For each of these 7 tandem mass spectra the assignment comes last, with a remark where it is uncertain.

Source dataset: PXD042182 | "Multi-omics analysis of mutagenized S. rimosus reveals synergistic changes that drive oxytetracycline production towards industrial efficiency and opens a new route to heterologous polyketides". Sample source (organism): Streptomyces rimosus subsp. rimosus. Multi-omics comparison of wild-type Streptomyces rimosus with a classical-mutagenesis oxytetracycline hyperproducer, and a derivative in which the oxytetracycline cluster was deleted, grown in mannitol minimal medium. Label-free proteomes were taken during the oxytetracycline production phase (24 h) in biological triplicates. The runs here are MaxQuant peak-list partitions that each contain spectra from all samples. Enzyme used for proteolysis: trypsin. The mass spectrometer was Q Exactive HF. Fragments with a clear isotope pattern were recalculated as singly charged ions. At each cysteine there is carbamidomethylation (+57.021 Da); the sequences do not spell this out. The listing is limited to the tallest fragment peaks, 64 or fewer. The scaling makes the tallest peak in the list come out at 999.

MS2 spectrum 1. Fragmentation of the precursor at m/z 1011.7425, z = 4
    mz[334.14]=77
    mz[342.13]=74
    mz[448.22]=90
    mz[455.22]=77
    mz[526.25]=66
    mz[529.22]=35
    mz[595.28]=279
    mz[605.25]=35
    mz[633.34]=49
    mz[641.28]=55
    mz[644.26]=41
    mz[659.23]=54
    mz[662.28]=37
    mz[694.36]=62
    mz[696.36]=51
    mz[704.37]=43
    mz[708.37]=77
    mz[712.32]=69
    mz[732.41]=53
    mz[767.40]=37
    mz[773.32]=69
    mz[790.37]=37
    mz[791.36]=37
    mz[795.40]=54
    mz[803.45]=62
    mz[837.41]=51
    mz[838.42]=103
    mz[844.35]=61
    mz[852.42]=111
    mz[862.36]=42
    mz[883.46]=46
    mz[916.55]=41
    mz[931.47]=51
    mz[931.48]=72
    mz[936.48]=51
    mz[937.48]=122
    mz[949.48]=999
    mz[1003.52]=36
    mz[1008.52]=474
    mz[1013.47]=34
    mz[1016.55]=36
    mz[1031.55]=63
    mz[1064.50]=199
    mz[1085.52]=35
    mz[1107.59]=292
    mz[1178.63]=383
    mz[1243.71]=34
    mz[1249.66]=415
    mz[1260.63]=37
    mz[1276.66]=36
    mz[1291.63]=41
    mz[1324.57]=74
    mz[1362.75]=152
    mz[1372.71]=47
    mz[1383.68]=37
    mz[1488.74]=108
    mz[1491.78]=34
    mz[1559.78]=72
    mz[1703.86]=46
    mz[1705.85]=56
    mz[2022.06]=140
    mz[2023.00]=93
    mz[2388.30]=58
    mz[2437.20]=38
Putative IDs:
  FDAAEAGAESFIDLVAPAVHEVVLN[Deamidated]GENLDPGTVFADSR - moderate, 75%
Observed mass: 4042.941 Da
Fragment matches: 448.22 [y4]; 595.28 [y5]; 694.36 [y6]; 795.40 [y7]; 852.42 [y8]; 949.48 [y9]; 1064.50 [y10]; 1291.63 [y12]; 1085.52 [y20 2+]; 2437.20 [y23]; 334.14 [b3]; 605.25 [b6]; 662.28 [b7]; 862.36 [b9]; 1324.57 [b13]; 931.47 [y9-H2O]; 844.35 [b9-H2O]; 633.34 [PAVHEV internal]

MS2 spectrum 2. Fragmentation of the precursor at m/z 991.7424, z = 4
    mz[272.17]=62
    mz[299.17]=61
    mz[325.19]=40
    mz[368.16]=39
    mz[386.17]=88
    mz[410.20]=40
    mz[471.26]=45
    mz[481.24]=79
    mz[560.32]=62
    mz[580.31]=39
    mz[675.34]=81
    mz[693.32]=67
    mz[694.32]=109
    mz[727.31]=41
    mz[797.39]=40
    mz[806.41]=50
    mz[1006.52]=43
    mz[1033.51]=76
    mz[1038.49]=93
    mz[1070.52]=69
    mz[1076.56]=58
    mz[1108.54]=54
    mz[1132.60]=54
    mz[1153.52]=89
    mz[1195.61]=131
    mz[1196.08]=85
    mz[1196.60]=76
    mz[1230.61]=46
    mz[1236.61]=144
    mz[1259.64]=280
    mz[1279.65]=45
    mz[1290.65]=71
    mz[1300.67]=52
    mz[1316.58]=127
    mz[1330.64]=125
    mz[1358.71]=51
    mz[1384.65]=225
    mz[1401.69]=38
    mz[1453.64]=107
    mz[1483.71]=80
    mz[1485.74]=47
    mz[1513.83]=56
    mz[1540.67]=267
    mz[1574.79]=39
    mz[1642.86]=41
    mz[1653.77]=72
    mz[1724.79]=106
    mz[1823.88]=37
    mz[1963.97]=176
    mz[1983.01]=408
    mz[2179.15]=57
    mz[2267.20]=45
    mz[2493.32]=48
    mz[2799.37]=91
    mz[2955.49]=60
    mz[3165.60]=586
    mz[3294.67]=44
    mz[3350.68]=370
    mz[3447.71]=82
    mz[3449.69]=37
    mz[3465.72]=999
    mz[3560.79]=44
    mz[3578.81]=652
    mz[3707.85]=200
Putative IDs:
  GAGAELN[Deamidated]GQPLRPGSPAPGAVLEVAISHYDFTDDEQKR - high, 95%
Mods: deamidation on N7; Precursor error: +0.2 ppm; Source protein: inositol-phosphate phosphatase (suhB1, A0ABY3YVV2); Observed mass: 3962.940 Da
Fragment matches: 560.32 [y4]; 675.34 [y5]; 1038.49 [y8]; 1153.52 [y9]; 1316.58 [y10]; 1453.64 [y11]; 727.31 [y11 2+]; 1540.67 [y12]; 1653.77 [y13]; 1724.79 [y14]; 1823.88 [y15]; 1033.51 [y17 2+]; 797.39 [y21 3+]; 1279.65 [y23 2+]; 2799.37 [y26]; 2955.49 [y27]; 3165.60 [y29]; 3350.68 [y31]; 3465.72 [y32]; 3578.81 [y33]; 3707.85 [y34]; 1236.61 [y34 3+]; 386.17 [b5]; 1574.79 [b17]; 3447.71 [y32-H2O]; 3560.79 [y33-H2O]; 368.16 [b5-H2O]; 481.24 [b6-H2O]; 1485.74 [b16-H2O]; 2493.32 [b27-H2O]; 325.19 [PGAV internal]; 410.20 [PGSPA internal]

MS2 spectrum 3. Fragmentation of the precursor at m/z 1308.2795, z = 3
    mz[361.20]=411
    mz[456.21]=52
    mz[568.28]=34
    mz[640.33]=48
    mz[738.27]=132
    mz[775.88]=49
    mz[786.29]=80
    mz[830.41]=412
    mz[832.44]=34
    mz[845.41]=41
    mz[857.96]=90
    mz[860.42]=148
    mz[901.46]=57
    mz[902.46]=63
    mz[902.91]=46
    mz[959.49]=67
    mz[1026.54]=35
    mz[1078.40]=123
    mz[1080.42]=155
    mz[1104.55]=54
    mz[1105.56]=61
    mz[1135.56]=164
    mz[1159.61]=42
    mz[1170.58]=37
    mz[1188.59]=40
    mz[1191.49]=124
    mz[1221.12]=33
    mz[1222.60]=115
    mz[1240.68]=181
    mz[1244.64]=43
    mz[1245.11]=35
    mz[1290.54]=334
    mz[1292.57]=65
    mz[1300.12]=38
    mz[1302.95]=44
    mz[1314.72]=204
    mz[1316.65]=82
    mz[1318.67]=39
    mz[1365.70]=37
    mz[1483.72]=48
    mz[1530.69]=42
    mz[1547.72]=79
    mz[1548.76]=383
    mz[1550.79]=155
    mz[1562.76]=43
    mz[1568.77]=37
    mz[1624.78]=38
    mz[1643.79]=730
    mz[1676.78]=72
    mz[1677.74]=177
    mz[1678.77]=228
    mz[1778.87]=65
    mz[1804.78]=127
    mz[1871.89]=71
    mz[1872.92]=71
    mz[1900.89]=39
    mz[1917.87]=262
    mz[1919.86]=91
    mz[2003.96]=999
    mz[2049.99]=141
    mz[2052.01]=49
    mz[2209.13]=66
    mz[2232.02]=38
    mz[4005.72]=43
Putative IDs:
  SETDHTDYELVGTVQEIPETQPGTASPHAPVTGDWR via the M+2 peak - high, 90%
Mods: none; Source protein: Phosphoserine phosphatase RsbU (rsbU9, A0ABY3Z4P5); Observed mass: 3921.817 Da (M+2 peak)
Fragment matches: 361.20 [y2]; 830.41 [y7]; 901.46 [y8]; 1135.56 [y10]; 568.28 [y10 2+]; 1222.60 [y11]; 1548.76 [y15]; 2003.96 [y19]; 1365.70 [y26 2+]; 786.29 [b7]; 1078.40 [b9]; 1191.49 [b10]; 1290.54 [b11]; 1547.72 [b14]; 1804.78 [b16]; 902.91 [b16 2+]; 1917.87 [b17]; 456.21 [PETQ internal]; 902.46 [y8 13C]

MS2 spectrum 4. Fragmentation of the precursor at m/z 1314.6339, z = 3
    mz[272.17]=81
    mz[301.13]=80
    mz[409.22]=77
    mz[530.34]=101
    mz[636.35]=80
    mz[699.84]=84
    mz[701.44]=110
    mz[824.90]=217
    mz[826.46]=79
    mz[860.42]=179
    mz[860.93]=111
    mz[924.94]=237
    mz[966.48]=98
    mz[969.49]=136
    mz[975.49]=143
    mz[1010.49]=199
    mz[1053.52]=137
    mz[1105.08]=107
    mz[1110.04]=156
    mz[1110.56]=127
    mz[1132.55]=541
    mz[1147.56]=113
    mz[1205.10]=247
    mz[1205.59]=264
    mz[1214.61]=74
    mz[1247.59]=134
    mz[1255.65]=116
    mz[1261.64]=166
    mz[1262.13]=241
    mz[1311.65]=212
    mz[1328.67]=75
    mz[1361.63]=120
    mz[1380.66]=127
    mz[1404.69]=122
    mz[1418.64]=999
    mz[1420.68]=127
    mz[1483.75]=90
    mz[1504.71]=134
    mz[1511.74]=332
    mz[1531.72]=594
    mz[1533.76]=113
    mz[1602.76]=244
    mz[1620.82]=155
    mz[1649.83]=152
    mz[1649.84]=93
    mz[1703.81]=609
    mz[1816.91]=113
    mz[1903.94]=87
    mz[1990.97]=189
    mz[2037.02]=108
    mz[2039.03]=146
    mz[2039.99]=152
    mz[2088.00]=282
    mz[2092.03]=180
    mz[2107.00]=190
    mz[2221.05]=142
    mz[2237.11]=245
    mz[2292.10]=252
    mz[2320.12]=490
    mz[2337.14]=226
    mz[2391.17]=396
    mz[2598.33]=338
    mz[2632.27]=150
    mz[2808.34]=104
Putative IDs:
  YHHDRPAYSAISLHAETSSLTAIGNDYGFEQVYAR via the M+2 peak - very high, 99%
Mods: none; Source protein: Phosphoheptose isomerase 1 (gmhA1, A0ABY3YVY1); Observed mass: 3940.880 Da (M+2 peak)
Fragment matches: 409.22 [y3]; 636.35 [y5]; 969.49 [y8]; 1132.55 [y9]; 1247.59 [y10]; 1361.63 [y11]; 1418.64 [y12]; 1531.72 [y13]; 1602.76 [y14]; 1703.81 [y15]; 1816.91 [y16]; 1903.94 [y17]; 1990.97 [y18]; 2092.03 [y19]; 2221.05 [y20]; 2292.10 [y21]; 301.13 [b2]; 1311.65 [b11]; 699.84 [b12 2+]; 1511.74 [b13]; 824.90 [b14 2+]; 860.42 [b15 2+]; 924.94 [b16 2+]; 975.49 [b17 2+]; 2037.02 [b18]; 2237.11 [b20]; 1205.10 [b22 2+]; 1261.64 [b23 2+]; 2808.34 [b26]; 1404.69 [b26 2+]; 1380.66 [b12-H2O]; 966.48 [b17-H2O 2+]; 1010.49 [b18-NH3 2+]; 2107.00 [b19-NH3]; 1053.52 [b19-H2O 2+]; 1110.04 [b20-H2O 2+]; 1110.56 [b20-NH3 2+]; 2320.12 [b21-H2O]; 2391.17 [b22-H2O]; 1483.75 [a13]; 860.93 [b15 2+ 13C]; 1205.59 [b22 2+ 13C]; 1262.13 [b23 2+ 13C]

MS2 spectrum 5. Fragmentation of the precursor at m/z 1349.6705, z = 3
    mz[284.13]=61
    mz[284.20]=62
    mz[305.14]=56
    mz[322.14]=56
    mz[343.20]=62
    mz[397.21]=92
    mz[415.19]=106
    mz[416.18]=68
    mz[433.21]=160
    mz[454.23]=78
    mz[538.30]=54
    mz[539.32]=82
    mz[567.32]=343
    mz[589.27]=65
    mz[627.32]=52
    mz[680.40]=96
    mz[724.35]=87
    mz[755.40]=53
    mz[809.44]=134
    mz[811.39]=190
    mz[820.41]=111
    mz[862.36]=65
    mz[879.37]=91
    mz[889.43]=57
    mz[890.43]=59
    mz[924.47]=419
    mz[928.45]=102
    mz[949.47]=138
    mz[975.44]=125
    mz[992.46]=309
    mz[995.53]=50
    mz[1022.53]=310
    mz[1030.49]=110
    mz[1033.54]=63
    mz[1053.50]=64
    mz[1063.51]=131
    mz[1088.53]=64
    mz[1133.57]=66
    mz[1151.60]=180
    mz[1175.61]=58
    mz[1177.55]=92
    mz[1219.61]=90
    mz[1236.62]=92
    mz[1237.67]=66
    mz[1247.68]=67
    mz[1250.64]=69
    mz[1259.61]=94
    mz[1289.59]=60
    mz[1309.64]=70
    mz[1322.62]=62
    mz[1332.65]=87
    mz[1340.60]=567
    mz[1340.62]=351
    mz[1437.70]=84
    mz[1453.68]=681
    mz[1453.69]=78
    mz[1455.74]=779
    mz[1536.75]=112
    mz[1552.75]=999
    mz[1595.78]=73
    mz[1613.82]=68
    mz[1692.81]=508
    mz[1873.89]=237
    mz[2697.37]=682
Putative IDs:
  FM[Oxidation]GVNDQAIANYLVSAYYSAAILVPDALGILEDVQTGQ via the M+1 peak - high, 90%
Mods: oxidation on M2; Source protein: Major membrane protein I (mmpI2, A0ABY3YUV1); Observed mass: 4045.990 Da (M+1 peak)
Fragment matches: 305.14 [y3]; 433.21 [y4]; 889.43 [y8]; 1455.74 [y14]; 879.37 [b8]; 992.46 [b9]; 1063.51 [b10]; 1177.55 [b11]; 1340.60 [b12]; 1453.68 [b13]; 1552.75 [b14]; 1873.89 [b17]; 415.19 [y4-H2O]; 416.18 [y4-NH3]; 862.36 [b8-NH3]; 928.45 [b9-CH4SO]; 975.44 [b9-NH3]; 1692.81 [b16-H2O]; 284.13 [PDA internal]; 284.20 [LGI internal]; 322.14 [SAY internal]; 343.20 [SAAI internal]; 397.21 [PDAL internal]; 454.23 [PDALG internal]; 567.32 [PDALGI internal]; 890.43 [y8 13C]

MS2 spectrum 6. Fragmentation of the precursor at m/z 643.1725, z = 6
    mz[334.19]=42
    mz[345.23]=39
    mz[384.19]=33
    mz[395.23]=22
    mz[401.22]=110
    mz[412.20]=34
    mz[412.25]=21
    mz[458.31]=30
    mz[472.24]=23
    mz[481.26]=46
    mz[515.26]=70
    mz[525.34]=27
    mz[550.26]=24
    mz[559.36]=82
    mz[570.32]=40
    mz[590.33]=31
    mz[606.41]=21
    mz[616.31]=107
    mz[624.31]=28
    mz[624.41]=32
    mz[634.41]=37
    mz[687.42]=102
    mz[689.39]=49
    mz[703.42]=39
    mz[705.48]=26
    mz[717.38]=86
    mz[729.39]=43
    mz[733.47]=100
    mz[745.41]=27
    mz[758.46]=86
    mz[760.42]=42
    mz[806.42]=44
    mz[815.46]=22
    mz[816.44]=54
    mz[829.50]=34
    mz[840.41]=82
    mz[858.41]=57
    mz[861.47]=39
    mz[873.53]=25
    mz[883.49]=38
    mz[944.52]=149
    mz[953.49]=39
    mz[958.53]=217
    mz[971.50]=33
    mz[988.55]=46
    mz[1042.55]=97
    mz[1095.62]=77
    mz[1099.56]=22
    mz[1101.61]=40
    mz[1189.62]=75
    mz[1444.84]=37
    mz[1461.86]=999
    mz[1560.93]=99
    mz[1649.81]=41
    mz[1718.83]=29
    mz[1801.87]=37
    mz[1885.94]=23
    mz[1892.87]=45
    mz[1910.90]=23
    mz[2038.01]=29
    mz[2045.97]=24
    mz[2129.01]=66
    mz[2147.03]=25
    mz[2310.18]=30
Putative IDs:
  VHPVHFPLDFFPSHIDCTFVPLRPGLVLTNPER - high, 90%
Mods: only the fixed ones; Precursor error: -0.3 ppm; Source protein: Inosamine-phosphate amidinotransferase 1 (strB1, A0ABY3ZDF8); Observed mass: 3852.991 Da
Fragment matches: 401.22 [y3]; 515.26 [y4]; 616.31 [y5]; 729.39 [y6]; 1095.62 [y10]; 1461.86 [y13]; 1560.93 [y14]; 334.19 [b3]; 570.32 [b5]; 717.38 [b6]; 1042.55 [b9]; 1189.62 [b10]; 1885.94 [b16]; 2045.97 [b17]; 2147.03 [b18]; 384.19 [y3-NH3]; 1444.84 [y13-NH3]; 2129.01 [b18-H2O]; 689.39 [a6]; 481.26 [PVHF internal]; 550.26 [PSHID internal]; 634.41 [PLRPGL internal]

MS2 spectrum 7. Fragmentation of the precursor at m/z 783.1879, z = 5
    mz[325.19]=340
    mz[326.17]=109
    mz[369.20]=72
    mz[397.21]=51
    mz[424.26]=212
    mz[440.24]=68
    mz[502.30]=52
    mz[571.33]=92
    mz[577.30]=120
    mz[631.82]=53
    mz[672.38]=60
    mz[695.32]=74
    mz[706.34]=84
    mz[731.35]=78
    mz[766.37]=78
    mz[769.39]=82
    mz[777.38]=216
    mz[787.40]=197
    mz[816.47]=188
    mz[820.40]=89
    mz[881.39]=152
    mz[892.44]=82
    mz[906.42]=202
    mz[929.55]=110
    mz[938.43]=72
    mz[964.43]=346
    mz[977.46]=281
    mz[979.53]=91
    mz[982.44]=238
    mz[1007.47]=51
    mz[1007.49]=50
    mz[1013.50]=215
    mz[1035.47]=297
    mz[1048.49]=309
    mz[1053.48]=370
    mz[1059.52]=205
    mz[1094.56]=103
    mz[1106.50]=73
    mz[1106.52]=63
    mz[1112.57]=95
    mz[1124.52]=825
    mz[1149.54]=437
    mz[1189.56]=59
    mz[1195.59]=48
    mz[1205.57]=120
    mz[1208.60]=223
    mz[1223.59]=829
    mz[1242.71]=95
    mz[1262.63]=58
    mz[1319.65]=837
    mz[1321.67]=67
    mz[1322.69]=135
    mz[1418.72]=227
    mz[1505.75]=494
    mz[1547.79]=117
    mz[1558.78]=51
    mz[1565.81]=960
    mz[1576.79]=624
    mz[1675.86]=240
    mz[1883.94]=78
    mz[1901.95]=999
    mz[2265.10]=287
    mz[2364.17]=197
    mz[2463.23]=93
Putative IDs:
  WGAHAATADTAAVPQVVFTDPEVASVGLTAAEAEHAGHR via the M+1 peak - very high, 99%
Mods: none; Source protein: Dihydrolipoyl dehydrogenase (lpd2, A0ABY3Z5H4); Observed mass: 3910.903 Da (M+1 peak)
Fragment matches: 369.20 [y3]; 440.24 [y4]; 577.30 [y5]; 706.34 [y6]; 777.38 [y7]; 906.42 [y8]; 977.46 [y9]; 1048.49 [y10]; 1149.54 [y11]; 1262.63 [y12]; 631.82 [y12 2+]; 1319.65 [y13]; 1418.72 [y14]; 1505.75 [y15]; 1576.79 [y16]; 1675.86 [y17]; 1901.95 [y19]; 1059.52 [y21 2+]; 2265.10 [y22]; 2364.17 [y23]; 2463.23 [y24]; 695.32 [b7]; 766.37 [b8]; 881.39 [b9]; 982.44 [b10]; 1053.48 [b11]; 1124.52 [b12]; 1223.59 [b13]; 1558.78 [y16-H2O]; 1883.94 [y19-H2O]; 964.43 [b10-H2O]; 1035.47 [b11-H2O]; 1106.50 [b12-H2O]; 1205.57 [b13-H2O]; 1195.59 [a13]; 325.19 [VPQ internal]; 326.17 [PEV internal]; 397.21 [PEVA internal]; 424.26 [VPQV internal]; 571.33 [PQVVF internal]; 672.38 [PQVVFT internal]